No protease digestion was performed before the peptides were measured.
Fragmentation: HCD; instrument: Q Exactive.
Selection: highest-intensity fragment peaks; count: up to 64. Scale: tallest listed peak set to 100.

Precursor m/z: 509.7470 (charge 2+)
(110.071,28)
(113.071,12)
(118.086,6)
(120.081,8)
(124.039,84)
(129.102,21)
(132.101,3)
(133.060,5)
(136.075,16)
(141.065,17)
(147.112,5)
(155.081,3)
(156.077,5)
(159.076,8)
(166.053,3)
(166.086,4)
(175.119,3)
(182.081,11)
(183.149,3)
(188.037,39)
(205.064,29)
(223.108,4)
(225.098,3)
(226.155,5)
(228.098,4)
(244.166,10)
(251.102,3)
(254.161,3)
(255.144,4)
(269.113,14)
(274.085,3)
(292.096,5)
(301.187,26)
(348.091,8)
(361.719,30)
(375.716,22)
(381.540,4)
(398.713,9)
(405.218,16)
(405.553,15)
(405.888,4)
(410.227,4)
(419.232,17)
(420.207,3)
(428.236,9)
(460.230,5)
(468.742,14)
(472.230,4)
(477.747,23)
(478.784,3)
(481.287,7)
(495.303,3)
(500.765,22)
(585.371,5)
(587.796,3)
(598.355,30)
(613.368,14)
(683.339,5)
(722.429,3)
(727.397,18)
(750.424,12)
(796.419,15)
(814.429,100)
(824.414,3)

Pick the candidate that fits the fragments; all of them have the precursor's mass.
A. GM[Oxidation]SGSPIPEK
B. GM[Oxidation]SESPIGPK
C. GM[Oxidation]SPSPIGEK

B

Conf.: very strong
Assignments: 129.102 y1-H2O; 141.065 b2-CH4SO; 147.112 y1; 205.064 b2; 226.155 y2-H2O; 228.098 b3-CH4SO; 244.166 y2; 274.085 b3-H2O; 292.096 b3; 301.187 y3; 398.713 y8-H2O^2; 472.230 y9-H2O^2; 477.747 precursor-CH4SO^2; 598.355 y6; 727.397 y7; 796.419 y8-H2O; 814.429 y8